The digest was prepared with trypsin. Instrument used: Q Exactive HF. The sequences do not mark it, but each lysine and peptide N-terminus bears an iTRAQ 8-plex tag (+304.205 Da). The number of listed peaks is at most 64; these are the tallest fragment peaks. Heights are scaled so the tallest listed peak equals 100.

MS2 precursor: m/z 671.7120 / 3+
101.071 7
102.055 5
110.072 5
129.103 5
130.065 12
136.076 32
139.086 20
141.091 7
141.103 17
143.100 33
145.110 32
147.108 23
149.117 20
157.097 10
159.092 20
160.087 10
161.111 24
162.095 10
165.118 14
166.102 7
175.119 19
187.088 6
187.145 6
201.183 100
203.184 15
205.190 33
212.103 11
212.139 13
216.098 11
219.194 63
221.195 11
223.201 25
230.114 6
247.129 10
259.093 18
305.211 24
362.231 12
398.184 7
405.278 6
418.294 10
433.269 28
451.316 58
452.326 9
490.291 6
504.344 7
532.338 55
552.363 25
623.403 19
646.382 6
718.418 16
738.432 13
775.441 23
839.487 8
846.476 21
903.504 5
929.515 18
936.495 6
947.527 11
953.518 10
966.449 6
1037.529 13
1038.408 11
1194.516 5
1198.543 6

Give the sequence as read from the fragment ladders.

For precursor m/z 671.7120 and charge 3+: neutral mass 2012.114 Da.

The y ladder begins at 19.018 (water plus a proton) and is read from the C-terminus:
y1 451.316: +432.298 = K(+304.21)
y2 552.363: +101.047 = T
y3 623.403: +71.040 = A
y4 738.432: +115.029 = D
y5 839.487: +101.055 = T
y6 953.518: +114.031 = N
MH+ exceeds the last y ion by 1059.60, corresponding to an unresolved gap

Here is the b series, read from the N-terminus and starting from a proton (1.007):
b1 362.231: +361.224 = G with the terminal +304.21
b2 433.269: +71.038 = A
b3 532.338: +99.069 = V
b4 718.418: +186.080 = W
b5 775.441: +57.023 = G
b6 846.476: +71.035 = A
b7 947.527: +101.051 = T

Joining the ladders at b 947.527 and y 953.518: 113.08 = L/I

The matched peptide reads GAVWGATLNTDATK and has a calculated mass of 2012.115 Da. Note that the steps do not separate L from I.

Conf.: 0.99
Peak assignments: {"y1": 451.316, "y2": 552.363, "y3": 623.403, "y4": 738.432, "y5": 839.487, "y6": 953.518, "b1": 362.231, "b2": 433.269, "b3": 532.338, "b4": 718.418, "b5": 775.441, "b6": 846.476, "b7": 947.527, "y6-NH3": 936.495, "b7-H2O": 929.515, "a2": 405.278, "a3": 504.344, "int(GAT-H2O)": 212.103, "int(GAT)": 230.114, "imm. W": 159.092, "intact tag": 305.211}